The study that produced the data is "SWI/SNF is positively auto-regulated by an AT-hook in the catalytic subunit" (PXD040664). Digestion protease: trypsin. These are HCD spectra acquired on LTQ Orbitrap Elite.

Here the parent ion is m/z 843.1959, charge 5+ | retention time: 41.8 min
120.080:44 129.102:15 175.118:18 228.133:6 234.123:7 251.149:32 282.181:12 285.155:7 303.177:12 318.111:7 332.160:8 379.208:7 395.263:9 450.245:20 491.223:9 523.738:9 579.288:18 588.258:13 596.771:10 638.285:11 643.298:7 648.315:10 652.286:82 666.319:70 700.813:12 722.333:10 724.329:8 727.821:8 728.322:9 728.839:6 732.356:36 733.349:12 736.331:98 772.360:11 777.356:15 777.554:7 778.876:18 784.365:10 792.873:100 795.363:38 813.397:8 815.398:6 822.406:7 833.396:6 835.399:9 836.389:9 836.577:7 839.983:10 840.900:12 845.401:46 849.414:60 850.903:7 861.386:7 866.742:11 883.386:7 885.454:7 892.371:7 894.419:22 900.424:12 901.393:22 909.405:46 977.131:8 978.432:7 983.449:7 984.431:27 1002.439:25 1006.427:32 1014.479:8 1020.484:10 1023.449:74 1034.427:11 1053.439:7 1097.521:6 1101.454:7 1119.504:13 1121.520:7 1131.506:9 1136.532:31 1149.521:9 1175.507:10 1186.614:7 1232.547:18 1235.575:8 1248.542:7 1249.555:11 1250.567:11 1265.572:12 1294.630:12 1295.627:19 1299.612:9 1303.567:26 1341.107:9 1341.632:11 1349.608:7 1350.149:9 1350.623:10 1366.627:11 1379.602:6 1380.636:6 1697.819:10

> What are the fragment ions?
F immonium at 120.08 | y1 at 175.12 | internal-LN at 228.13 | b2 at 251.15 | internal-PAI at 282.18 | y2 at 303.18 | b3 at 379.21 | internal-PAII at 395.26 | y3 at 450.25 | b13^3 at 491.22 | b9^2 at 523.74 | y4 at 579.29 | b10^2 at 588.26 | y5-H2O at 648.32 | b11^2 at 652.29 | y5 at 666.32 | b12^2 at 700.81 | b6 at 724.33 | b13-NH3^2 at 727.82 | b13-NH3^2+i at 728.32 | b13^2 at 736.33 | y6-H2O at 777.36 | b14-NH3^2 at 784.37 | b14^2 at 792.87 | y6 at 795.36 | b15-NH3^2 at 840.90 | b15^2 at 849.41 | b7 at 861.39 | b23^3 at 866.74 | y7-NH3 at 892.37 | b24^3 at 900.42 | y7 at 909.41 | y8-NH3 at 1006.43 | y8 at 1023.45 | y9-NH3 at 1119.50 | y9 at 1136.53 | b10 at 1175.51 | y32^3 at 1235.58 | y10-NH3 at 1248.54 | y21-NH3^2 at 1249.56 | y10 at 1265.57 | b23^2 at 1299.61 | b11 at 1303.57 | y11-NH3 at 1349.61 | y11-NH3+i at 1350.62 | y11 at 1366.63 | b15 at 1697.82

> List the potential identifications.
LHQESEHANEQPAIIPQKDSSEETFTELNNESEFQR - 99%

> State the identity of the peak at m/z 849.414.
Peak m/z 849.414 -> b15^2: the first 15 residues (LHQESEHANEQPAII), charge 2+.

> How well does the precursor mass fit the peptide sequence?
By calculation the m/z is 843.1936, which means an error of +2.7 ppm.